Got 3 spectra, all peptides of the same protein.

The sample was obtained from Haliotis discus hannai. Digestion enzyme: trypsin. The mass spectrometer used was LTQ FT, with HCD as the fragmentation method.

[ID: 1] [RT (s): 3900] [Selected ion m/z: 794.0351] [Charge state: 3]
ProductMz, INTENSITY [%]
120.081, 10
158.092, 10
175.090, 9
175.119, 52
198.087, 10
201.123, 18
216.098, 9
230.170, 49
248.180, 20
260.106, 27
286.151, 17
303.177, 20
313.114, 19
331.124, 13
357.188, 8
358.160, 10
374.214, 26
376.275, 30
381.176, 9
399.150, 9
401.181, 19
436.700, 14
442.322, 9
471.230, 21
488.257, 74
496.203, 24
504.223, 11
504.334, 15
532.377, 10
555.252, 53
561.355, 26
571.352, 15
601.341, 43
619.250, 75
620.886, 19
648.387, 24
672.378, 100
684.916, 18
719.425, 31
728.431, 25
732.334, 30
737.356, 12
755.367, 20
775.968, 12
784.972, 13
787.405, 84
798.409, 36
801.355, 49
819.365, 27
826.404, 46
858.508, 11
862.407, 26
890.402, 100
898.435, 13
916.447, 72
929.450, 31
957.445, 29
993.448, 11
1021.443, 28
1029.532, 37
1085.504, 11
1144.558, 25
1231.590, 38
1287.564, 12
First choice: RM[+15.9949]EADISAMQSDLEDAINAQR (0.99)
Identified fragments:
b8 890.402
y6 672.378
y7 787.405
b5 619.250
y4 488.257
y8 916.447
b5-CH4SO 555.252
y1 175.119
b7-H2O 801.355
b8-CH4SO 826.404
y5 601.341
y11 1231.590
y9 1029.532
b6 732.334
b9-CH4SO 957.445
b9 1021.443
internal-MQ 260.106
b7 819.365
y3 374.214
a8 862.407
y10 1144.558
y4-NH3 471.230
b7-CH4SO 755.367
y2 303.177
b7-H2O²⁺ 401.181
internal-QSD-H2O 313.114
internal-IS 201.123
y2-NH3 286.151
b8-H2O²⁺ 436.700
internal-QSD 331.124
y8-H2O 898.435
b12-CH4SO 1287.564
a9 993.448
b4 504.223
b10-CH4SO 1085.504
y1-NH3 158.092
internal-QS-H2O 198.087
b6-NH3²⁺ 358.160
internal-QS 216.098
y3-NH3 357.188

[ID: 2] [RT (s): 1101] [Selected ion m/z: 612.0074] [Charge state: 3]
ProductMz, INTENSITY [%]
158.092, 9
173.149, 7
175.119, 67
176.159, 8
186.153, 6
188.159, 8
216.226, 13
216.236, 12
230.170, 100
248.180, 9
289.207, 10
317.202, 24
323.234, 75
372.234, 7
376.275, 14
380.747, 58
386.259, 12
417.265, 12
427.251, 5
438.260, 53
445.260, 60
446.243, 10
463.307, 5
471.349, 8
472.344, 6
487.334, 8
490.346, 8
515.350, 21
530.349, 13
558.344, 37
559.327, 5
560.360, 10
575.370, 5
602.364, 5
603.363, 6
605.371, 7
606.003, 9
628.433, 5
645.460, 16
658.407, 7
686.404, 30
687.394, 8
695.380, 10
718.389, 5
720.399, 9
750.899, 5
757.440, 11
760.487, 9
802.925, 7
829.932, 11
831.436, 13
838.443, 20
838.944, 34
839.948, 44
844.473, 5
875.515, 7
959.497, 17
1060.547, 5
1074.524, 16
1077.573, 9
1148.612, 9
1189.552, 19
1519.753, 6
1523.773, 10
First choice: [+229.1629]-SQLQASN[+0.9840]DDLK[+229.1629]R (0.99)
Identified fragments:
cleaved tag 230.170
y3²⁺ 323.234
y1 175.119
b2 445.260
y4²⁺ 380.747
y5²⁺ 438.260
b3 558.344
b4 686.404
b1 317.202
y2-NH3 515.350
b9 1189.552
b7 959.497
y3 645.460
b8 1074.524
a3 530.349
a2 417.265
b5 757.440
a1 289.207
y10²⁺ 695.380
p-H2O³⁺ 606.003
y8 1148.612
y4 760.487
y7 1077.573
y1-NH3 158.092
internal-LK[+229.1629] 471.349
y5 875.515
y4-NH3²⁺ 372.234
a4 658.407
b2-H2O 427.251
y11-NH3²⁺ 750.899
y3-NH3 628.433
b6 844.473
y7-NH3 1060.547

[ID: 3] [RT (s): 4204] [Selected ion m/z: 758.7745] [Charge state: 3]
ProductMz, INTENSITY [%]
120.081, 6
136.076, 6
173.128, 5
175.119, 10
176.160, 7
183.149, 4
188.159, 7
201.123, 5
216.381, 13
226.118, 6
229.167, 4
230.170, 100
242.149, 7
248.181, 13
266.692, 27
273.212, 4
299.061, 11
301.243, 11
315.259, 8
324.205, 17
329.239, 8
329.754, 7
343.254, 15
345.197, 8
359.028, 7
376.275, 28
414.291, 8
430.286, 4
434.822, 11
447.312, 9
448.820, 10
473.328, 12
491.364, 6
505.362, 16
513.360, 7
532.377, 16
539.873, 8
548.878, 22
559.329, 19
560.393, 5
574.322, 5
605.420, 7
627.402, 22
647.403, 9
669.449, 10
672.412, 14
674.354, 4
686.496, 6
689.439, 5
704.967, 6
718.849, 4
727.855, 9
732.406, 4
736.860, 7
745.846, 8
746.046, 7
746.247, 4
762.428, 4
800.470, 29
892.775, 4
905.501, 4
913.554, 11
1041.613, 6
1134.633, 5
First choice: [+229.1629]-LSELQIQVTALSN[+0.9840]DK[+229.1629]R (0.99)
Identified fragments:
cleaved tag 230.170
b5 800.470
y2²⁺ 266.692
b3 559.329
y3²⁺ 324.205
y2 532.377
b1 343.254
b4 672.412
b6 913.554
y1 175.119
y3 647.403
a1 315.259
b7 1041.613
y8 1134.633
b2 430.286
y4 762.428

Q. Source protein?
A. Paramyosin (A0A286QYA2).

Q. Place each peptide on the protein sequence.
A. SQLQASNDDLKR (228-239), LSELQIQVTALSNDKR (636-651), RMEADISAMQSDLEDAINAQR (652-672).

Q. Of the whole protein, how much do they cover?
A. 49 of 860 residues covered (6%).